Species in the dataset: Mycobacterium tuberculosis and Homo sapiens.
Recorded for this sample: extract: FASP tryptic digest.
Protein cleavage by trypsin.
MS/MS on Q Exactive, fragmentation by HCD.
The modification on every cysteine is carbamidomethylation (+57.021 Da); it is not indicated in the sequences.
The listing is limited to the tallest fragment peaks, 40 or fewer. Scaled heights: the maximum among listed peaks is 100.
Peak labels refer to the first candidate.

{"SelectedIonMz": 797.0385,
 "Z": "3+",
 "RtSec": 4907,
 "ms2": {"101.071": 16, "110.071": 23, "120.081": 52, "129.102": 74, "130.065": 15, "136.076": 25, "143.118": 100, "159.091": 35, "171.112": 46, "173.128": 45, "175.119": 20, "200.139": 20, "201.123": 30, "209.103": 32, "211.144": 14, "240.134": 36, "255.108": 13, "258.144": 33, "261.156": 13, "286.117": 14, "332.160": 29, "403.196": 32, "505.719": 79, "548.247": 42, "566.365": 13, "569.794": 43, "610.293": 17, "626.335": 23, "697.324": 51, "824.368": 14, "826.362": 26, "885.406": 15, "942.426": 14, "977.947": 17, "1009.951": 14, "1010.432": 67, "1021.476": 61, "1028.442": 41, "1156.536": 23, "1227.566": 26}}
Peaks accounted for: 143.118 (a2) | 505.719 (y8-H2O++) | 1010.432 (y8-H2O) | 697.324 (y6) | 171.112 (b2) | 173.128 (IS-CO internal) | 1028.442 (y8) | 240.134 (b3-H2O) | 159.091 (imm. W) | 258.144 (b3) | 201.123 (IS internal) | 1227.566 (y10) | 826.362 (y7) | 136.076 (imm. Y) | 1156.536 (y9) | 200.139 (AK internal) | 175.119 (y1) | 977.947 (y16-CH4SO++) | 610.293 (y5) | 1009.951 (y16++) | 824.368 (y13++)
Proposed sequence: GISLANWM(ox)CLAKW(ox)ESGYNTR - highly likely, 90%
Mods: oxidation on M8 and oxidation on W13
Chemical formula: C104H157N29O32S2
Calculated mass: 2388.0991 Da
Mass error: -2.3 ppm
Protein match: Lysozyme C (LYZ, P61626)
Residues: 40-59
Taxon: Homo sapiens
Precursor neutral mass: 2388.094 Da
Order not fixed by the main ion series: G1-I2, A5-W7, M8-L10, G16-T19